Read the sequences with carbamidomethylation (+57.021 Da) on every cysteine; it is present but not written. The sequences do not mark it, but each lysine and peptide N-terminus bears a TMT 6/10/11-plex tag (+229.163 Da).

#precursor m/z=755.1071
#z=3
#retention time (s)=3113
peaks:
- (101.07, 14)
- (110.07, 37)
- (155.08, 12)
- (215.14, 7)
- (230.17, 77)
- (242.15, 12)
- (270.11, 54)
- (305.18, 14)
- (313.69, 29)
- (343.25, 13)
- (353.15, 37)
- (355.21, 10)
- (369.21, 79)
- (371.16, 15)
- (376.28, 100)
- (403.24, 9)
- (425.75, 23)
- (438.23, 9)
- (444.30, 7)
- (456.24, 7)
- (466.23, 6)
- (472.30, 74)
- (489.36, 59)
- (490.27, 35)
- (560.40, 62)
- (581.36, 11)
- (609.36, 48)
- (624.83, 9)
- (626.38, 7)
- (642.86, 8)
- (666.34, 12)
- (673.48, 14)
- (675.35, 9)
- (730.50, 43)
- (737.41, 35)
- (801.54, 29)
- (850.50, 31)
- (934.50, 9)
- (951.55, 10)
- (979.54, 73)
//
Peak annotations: 101.07 = Imm-Q; 110.07 = Imm-H; 155.08 = internal PG; 215.14 = internal TL; 230.17 = tag ion; 242.15 = internal QL; 270.11 = internal PGD; 305.18 = b(3)(2+); 343.25 = b(1); 369.21 = b(4)(2+); 371.16 = internal PGDT; 376.28 = y(1); 425.75 = b(5)(2+); 444.30 = a(2); 472.30 = b(2); 489.36 = y(2); 490.27 = b(6)(2+); 560.40 = y(3); 581.36 = a(3); 609.36 = b(3); 624.83 = b(9)(2+); 666.34 = b(10)-H2O(2+); 673.48 = y(4); 675.35 = b(10)(2+); 730.50 = y(5); 737.41 = b(4); 801.54 = y(6); 850.50 = b(5); 951.55 = a(6); 979.54 = b(6)
Candidate peptides: {"LEHQLEPGDTLAGLALK": "99%"}
Mods: only the fixed ones
Backbone bonds with an ion: 14 of 16
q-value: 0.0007
Taxon: Mus musculus
Precursor neutral mass: 2262.299 Da
Order not fixed by the main ion series: P7-D9

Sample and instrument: The sample derives from Mus musculus. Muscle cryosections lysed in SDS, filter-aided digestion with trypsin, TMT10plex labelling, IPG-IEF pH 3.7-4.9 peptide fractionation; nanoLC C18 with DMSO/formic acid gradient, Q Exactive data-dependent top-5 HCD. Sample details: strain: C57BL/6 background; material: tibialis anterior muscle; health: mixed: healthy and Duchenne muscular dystrophy models; multiplexed genotypes: wild type, mdx, mdx52 (3 mice each); fraction: IEF fraction 55. Digestion was done with trypsin. Acquired on Q Exactive with HCD.